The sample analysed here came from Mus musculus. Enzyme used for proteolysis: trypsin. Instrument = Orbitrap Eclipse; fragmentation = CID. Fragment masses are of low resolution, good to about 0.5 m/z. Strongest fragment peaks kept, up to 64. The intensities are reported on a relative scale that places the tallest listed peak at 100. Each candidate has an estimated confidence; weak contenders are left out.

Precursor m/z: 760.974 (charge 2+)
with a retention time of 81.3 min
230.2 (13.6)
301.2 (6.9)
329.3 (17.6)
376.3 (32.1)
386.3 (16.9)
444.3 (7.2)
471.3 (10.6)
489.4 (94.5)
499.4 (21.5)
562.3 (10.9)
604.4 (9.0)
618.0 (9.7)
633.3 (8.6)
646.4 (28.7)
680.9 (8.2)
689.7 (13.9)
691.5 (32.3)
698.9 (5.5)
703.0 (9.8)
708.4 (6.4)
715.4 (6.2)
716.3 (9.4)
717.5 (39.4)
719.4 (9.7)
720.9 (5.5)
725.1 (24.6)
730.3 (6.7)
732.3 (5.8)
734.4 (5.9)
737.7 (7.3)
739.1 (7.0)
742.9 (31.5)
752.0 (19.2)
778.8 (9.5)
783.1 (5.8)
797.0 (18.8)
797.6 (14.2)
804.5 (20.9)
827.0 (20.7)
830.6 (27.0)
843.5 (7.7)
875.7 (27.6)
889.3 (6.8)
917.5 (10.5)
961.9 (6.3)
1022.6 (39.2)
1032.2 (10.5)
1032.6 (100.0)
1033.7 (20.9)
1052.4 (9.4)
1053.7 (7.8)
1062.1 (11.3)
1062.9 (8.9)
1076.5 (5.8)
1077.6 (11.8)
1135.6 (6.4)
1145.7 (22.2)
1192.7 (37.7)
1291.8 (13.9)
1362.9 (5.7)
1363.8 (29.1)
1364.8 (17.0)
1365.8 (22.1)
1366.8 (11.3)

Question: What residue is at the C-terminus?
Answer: Lysine (K)

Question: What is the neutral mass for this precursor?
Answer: 1519.933 Da, obtained as 2 × (m/z − 1.00728).

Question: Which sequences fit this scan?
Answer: [TMT6plex]-VGLFALSDIK[TMT6plex] - almost certain, 99%

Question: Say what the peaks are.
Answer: b8 (1032.6); y2 (489.4); b5 (717.5); y7 (1022.6); y9 (1192.7); y4 (691.5); y1 (376.3); b4 (646.4); y6 (875.7); b6 (830.6); b9 (1145.7); b3 (499.4); y5 (804.5); b8 iso1 (1033.7); parent-H2O++ (752.0); b1 (329.3); b2 (386.3); a3 or y2-H2O (471.3); b7 (917.5); y3 (604.4); a1 (301.2); y8 (1135.6)

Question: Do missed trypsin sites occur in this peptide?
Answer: None present.